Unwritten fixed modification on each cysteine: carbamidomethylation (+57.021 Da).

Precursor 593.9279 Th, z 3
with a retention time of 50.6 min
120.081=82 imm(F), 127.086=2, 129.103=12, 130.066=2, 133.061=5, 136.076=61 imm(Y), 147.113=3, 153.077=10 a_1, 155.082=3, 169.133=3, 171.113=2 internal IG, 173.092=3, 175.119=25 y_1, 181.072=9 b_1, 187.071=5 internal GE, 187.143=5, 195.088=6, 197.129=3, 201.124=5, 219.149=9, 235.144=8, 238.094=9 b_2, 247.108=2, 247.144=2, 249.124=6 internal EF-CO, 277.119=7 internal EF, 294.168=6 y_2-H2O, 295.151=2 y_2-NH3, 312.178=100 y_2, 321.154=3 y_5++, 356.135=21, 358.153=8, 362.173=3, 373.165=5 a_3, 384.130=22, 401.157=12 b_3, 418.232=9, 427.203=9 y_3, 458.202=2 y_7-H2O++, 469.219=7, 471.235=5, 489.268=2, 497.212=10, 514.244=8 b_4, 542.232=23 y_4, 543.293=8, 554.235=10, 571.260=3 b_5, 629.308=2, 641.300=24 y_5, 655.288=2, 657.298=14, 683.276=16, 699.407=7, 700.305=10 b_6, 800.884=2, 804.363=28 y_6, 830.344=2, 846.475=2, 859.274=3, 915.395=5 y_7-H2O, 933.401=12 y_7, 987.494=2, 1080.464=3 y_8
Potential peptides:
1) [Carbamyl]-HGYIGEFEYVDDHR (confidence 90%)
Molecular formula: C79H106N22O26 | Theoretical neutral mass: 1778.7649 Da | Precursor error: -1.7 ppm | Explained intensity: 67% | Observed mass: 1778.762 Da | Order not fixed by the main ion series: none

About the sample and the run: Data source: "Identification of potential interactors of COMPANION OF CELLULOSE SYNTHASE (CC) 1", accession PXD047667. Species of origin: Arabidopsis thaliana. Recorded for this sample: material: seedlings; time: 10 days growth; medium: liquid half-strength Murashige and Skoog with 1% sucrose; extract: microsomal fraction, anti-GFP immunoprecipitation. For digestion, trypsin was used. These are HCD spectra acquired on Q Exactive HF.